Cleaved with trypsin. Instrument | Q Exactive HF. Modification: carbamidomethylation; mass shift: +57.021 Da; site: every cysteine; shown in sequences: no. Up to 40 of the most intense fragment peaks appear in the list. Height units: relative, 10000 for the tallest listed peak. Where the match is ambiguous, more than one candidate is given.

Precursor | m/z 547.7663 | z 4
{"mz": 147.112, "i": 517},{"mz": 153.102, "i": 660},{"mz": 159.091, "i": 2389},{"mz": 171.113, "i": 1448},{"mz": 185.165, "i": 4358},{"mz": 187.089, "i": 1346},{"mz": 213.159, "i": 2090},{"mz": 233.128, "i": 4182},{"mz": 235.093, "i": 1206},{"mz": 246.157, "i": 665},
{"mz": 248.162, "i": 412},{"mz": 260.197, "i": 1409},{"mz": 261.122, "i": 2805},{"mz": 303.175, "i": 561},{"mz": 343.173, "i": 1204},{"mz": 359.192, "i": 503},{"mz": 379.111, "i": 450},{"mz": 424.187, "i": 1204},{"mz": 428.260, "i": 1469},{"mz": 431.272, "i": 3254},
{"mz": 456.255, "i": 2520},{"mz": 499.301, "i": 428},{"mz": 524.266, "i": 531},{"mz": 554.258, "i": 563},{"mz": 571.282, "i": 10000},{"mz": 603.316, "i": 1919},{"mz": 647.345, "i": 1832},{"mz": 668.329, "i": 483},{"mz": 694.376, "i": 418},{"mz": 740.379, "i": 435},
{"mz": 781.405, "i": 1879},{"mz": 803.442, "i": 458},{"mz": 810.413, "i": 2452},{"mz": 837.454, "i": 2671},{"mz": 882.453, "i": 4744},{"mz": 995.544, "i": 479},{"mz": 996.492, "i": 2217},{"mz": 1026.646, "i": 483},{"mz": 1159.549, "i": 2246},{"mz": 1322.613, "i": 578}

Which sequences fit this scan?
REGIDPTPYYWYTDQRK (prob. 99%)

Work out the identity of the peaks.
147.112 y1, 431.272 y3, 647.345 y5, 810.413 y6, 996.492 y7, 1159.549 y8, 1322.613 y9, 343.173 b3, 456.255 b4, 571.282 b5, 668.329 b6, 554.258 b5-NH3, 428.260 a4, 171.113 int GI, 233.128 int PY-CO, 261.122 int PY, 424.187 int PYY, 159.091 immonium W

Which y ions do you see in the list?
y1, y3, y5, y6, y7, y8 and y9.

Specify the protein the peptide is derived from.
Asparagine--tRNA ligase, cytoplasmic (NARS1, O43776), residues 491 to 507.